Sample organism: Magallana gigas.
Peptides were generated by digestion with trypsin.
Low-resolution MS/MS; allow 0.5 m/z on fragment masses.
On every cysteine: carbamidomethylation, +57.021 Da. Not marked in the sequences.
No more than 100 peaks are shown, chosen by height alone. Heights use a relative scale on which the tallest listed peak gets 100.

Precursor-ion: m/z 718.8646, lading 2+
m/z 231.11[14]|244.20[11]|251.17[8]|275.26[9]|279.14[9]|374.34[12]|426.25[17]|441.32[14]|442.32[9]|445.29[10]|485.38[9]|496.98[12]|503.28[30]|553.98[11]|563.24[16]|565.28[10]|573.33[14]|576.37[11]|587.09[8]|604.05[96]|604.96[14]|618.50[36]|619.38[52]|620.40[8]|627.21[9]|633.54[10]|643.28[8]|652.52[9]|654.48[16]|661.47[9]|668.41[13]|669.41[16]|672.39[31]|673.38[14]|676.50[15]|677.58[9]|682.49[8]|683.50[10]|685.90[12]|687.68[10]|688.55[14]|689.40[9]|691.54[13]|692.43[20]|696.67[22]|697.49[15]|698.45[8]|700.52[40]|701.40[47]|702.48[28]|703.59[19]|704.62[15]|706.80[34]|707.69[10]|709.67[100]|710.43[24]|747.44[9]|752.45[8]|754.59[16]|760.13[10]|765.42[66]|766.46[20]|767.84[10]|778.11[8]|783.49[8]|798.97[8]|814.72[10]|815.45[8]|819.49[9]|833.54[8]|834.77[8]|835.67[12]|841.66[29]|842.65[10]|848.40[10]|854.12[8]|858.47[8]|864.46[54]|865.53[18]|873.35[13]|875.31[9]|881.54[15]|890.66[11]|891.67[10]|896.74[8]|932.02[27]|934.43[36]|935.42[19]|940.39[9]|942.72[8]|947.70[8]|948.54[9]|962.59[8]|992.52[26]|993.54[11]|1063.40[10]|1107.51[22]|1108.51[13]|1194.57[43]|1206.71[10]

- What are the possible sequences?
    TEVDKVFDEVGAK | high

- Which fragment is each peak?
  231.11 b2 | 275.26 y3 | 374.34 y4 | 445.29 b4 | 496.98 y9++ | 503.28 y5 | 573.33 b5 | 604.05 y11++ | 618.50 y6 | 668.41 y12++ | 672.39 b6 | 673.38 b6 13C | 709.67 prec-H2O++ | 765.42 y7 | 766.46 y7 13C | 819.49 b7 | 864.46 y8 | 865.53 y8 13C | 934.43 b8 | 935.42 b8 13C | 992.52 y9 | 993.54 y9 13C | 1063.40 b9 | 1107.51 y10 | 1108.51 y10 13C | 1206.71 y11